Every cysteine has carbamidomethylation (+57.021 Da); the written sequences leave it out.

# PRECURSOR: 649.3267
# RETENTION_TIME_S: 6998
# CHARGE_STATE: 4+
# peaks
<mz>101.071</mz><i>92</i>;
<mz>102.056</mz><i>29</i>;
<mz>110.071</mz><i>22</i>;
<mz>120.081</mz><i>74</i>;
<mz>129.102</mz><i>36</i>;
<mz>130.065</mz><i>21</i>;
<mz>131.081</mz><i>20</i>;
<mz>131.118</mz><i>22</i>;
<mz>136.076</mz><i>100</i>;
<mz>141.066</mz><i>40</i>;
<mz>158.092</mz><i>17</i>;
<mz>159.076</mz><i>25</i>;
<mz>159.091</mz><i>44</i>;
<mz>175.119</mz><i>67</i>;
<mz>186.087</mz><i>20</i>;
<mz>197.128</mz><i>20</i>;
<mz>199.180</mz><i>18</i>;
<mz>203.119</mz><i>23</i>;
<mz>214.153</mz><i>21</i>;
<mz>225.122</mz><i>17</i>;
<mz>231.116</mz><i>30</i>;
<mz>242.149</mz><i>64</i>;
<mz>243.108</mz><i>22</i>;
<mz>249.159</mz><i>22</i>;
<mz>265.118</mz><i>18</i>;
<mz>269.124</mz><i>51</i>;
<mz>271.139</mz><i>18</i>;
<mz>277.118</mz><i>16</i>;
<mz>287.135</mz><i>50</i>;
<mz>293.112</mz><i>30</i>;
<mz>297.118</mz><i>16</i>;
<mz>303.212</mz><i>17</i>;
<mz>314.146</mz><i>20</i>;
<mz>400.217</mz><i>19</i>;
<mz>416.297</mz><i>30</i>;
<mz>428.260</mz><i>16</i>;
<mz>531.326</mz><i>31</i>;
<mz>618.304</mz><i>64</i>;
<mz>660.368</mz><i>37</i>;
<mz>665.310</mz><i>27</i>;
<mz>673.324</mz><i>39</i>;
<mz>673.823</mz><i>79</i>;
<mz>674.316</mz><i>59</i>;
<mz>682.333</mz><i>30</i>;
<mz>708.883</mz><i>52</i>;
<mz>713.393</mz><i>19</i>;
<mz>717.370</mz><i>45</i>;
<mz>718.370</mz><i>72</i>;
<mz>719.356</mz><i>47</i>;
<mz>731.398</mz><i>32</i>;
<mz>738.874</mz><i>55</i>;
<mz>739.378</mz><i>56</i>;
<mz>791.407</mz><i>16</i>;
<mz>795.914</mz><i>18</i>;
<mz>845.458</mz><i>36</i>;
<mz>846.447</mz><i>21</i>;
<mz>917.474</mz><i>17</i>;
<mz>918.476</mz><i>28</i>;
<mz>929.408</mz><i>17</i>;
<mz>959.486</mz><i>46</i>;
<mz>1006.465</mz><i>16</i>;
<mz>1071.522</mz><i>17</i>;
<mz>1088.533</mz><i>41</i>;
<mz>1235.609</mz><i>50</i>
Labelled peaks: 175.119 (y1) | 303.212 (y2) | 416.297 (y3) | 531.326 (y4) | 660.368 (y5) | 731.398 (y6) | 845.458 (y7) | 959.486 (y8) | 1088.533 (y9) | 1235.609 (y10) | 618.304 (y10^2) | 682.333 (y11^2) | 738.874 (y12^2) | 159.076 (b2) | 287.135 (b3) | 400.217 (b4) | 158.092 (y1-NH3) | 713.393 (y6-H2O) | 673.324 (y11-H2O^2) | 673.823 (y11-NH3^2) | 141.066 (b2-H2O) | 269.124 (b3-H2O) | 674.316 (b6-H2O) | 131.081 (a2) | 186.087 (AN internal) | 214.153 (QL-CO internal) | 242.149 (QL internal) | 243.108 (NQ internal) | 265.118 (YE-CO internal) | 277.118 (FE internal) | 293.112 (YE internal) | 314.146 (ANQ internal) | 101.071 (Imm-Q) | 102.056 (Imm-E) | 120.081 (Imm-F) | 136.076 (Imm-Y) | 739.378 (y12^2 M+1)
Ranking:
#1 GTQLYEANQLLQFENNAEDLKR	0.99
PTMs: none; Chemical formula: C112H176N32O39; Mass error: +0.2 ppm; Explained intensity: 68%; Bonds covered: 15 of 21; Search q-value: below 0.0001; Organism: Mus musculus

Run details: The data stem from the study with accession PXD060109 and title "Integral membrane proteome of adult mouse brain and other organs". Sample origin: Mus musculus. Experimental condition: genotype: wild type; material: spleen; extract: integral membrane fraction (carbonate-extracted); time: adult. Protease for the digest: trypsin.